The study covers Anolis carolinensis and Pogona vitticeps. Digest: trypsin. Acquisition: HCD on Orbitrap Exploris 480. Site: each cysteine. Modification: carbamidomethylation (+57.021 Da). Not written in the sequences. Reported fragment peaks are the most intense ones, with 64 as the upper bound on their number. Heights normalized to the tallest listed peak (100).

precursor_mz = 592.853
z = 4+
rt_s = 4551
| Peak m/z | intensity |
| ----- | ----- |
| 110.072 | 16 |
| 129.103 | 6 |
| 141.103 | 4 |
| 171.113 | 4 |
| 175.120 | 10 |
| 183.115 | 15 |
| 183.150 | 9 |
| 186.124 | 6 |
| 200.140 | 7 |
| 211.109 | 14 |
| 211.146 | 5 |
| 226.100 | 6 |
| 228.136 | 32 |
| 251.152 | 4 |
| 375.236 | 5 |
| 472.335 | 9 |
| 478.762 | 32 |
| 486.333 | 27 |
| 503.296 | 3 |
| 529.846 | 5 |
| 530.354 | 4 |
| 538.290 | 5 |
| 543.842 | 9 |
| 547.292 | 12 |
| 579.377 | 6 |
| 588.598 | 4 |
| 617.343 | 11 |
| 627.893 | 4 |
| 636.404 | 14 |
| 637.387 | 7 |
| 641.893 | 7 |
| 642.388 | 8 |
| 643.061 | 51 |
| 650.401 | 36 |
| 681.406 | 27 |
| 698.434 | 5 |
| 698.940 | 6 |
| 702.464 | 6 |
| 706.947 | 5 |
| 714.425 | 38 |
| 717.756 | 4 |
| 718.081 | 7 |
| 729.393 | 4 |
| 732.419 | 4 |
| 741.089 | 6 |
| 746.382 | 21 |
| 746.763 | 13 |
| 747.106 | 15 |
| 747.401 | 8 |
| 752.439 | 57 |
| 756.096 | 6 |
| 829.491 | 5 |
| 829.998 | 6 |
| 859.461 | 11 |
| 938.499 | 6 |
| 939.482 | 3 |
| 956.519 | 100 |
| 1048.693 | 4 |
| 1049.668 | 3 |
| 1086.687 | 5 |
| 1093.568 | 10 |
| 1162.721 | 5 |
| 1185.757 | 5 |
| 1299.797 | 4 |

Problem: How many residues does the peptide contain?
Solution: The peptide is 20 residues long.

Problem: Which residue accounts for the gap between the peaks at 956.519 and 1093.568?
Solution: The gap equals 137.049 and corresponds to histidine (H), which has a residue mass of 137.059.

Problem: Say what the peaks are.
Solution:
175.120	y(1)
375.236	y(3)
503.296	y(4)
617.343	y(5)
746.382	y(6)
859.461	y(7)
956.519	y(8)
478.762	y(8)++
1093.568	y(9)
547.292	y(9)++
829.491	y(14)++
643.061	y(16)+++
681.406	y(17)+++
714.425	y(18)+++
752.439	y(19)+++
228.136	b(2)
1162.721	b(10)
706.947	b(12)++
938.499	y(8)-H2O
939.482	y(8)-NH3
211.109	b(2)-NH3
538.290	b(5)-NH3
698.434	b(12)-NH3++
200.140	a(2)
588.598	p-NH3++++
183.150	int(PL-CO)
211.146	int(PL)
251.152	int(LH)
702.464	int(PLKILH)
110.072	H immonium
698.940	b(12)-NH3++ iso1
829.998	y(14)++ iso1

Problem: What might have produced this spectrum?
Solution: {"LNVDLRPLKILHPLENQTVR": 0.99}